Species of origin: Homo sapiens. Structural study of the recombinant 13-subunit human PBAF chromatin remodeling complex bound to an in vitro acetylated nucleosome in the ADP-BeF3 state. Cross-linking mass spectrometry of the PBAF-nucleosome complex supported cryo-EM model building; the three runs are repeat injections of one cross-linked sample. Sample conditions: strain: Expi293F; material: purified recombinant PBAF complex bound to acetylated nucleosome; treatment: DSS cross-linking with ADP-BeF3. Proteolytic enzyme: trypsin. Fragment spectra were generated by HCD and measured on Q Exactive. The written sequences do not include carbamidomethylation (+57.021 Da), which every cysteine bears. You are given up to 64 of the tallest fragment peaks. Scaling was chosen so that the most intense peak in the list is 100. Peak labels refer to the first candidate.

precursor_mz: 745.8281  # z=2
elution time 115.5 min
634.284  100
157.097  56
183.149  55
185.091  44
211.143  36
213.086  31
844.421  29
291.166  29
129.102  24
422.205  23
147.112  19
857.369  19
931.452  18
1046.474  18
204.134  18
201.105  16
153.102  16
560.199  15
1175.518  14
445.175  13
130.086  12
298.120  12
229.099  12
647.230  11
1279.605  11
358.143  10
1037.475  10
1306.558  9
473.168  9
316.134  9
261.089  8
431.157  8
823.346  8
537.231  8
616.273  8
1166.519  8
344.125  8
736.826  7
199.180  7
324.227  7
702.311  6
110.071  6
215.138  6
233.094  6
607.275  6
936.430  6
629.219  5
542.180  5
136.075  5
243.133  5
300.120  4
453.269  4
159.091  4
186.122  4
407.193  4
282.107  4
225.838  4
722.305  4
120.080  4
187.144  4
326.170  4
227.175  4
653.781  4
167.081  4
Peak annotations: 147.112 is y1 | 204.134 is y2 | 291.166 is y3 | 422.205 is y4 | 537.231 is y5 | 634.284 is y6 | 844.421 is y8 | 931.452 is y9 | 1046.474 is y10 | 1175.518 is y11 | 1306.558 is y12 | 653.781 is y12++ | 702.311 is y13++ | 185.091 is b2 | 316.134 is b3 | 445.175 is b4 | 560.199 is b5 | 647.230 is b6 | 857.369 is b8 | 129.102 is y1-H2O | 130.086 is y1-NH3 | 186.122 is y2-H2O | 616.273 is y6-H2O | 167.081 is b2-H2O | 298.120 is b3-H2O | 629.219 is b6-H2O | 157.097 is a2 | 736.826 is prec-H2O++ | 183.149 is internal-PI-CO | 201.105 is internal-PM-CO | 211.143 is internal-PI | 213.086 is internal-PD | 229.099 is internal-PM | 233.094 is internal-ME-CO | 261.089 is internal-ME | 282.107 is internal-DSP-H2O | 300.120 is internal-DSP | 326.170 is internal-IPD | 344.125 is internal-PDM | 358.143 is internal-PME | 431.157 is internal-PDMS | 473.168 is internal-PMED
Proposed sequence: SPMEDSPIPDMSGK (0.99)
Molecular formula: C61H99N15O24S2 | Mass error: -0.8 ppm | Bond coverage: 12 of 13 | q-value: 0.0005 | Protein: Transcriptional adapter 3 (TADA3, O75528) | Taxon: Homo sapiens | Measured neutral mass: 1489.642 Da | Termini: one end was not made by the enzyme | Order not fixed by the main ion series: P7-I8